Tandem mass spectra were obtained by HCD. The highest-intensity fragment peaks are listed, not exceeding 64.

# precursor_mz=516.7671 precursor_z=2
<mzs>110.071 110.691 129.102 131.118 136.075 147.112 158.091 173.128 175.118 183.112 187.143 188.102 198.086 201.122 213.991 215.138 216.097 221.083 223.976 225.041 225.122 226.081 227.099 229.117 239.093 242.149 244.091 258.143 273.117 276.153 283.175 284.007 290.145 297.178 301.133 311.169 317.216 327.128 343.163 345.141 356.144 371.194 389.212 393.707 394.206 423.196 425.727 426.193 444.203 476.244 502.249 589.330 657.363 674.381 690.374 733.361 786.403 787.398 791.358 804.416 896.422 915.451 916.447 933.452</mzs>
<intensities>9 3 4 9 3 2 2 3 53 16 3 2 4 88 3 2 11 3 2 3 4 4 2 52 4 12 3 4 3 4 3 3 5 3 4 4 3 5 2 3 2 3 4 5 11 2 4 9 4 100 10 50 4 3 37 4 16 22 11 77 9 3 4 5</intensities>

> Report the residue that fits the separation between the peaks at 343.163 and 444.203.
Taking the difference yields 101.040, in agreement with threonine (T), residue mass 101.048.

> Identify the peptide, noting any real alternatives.
1. VENTISVDR (confidence 0.99)

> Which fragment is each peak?
175.118: y(1); 290.145: y(2); 389.212: y(3); 476.244: y(4); 589.330: y(5); 690.374: y(6); 804.416: y(7); 933.452: y(8); 229.117: b(2); 343.163: b(3); 444.203: b(4); 158.091: y(1)-NH3; 273.117: y(2)-NH3; 786.403: y(7)-H2O; 787.398: y(7)-NH3; 393.707: y(7)-H2O^2; 915.451: y(8)-H2O; 426.193: b(4)-H2O; 201.122: a(2); 187.143: internal-TI-CO; 188.102: internal-NT-CO; 198.086: internal-NT-H2O; 215.138: internal-TI; 216.097: internal-NT; 226.081: internal-EN-H2O; 244.091: internal-EN; 327.128: internal-ENT-H2O; 345.141: internal-ENT

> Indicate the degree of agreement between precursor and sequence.
Calculated m/z 516.7696 implies an error of -4.9 ppm.

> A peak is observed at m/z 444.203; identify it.
The m/z 444.203 peak is b(4), meaning the first 4 residues (VENT), charge 1+.

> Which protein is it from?
Calpain-3 (CAPN3, P20807), residues 584 to 592.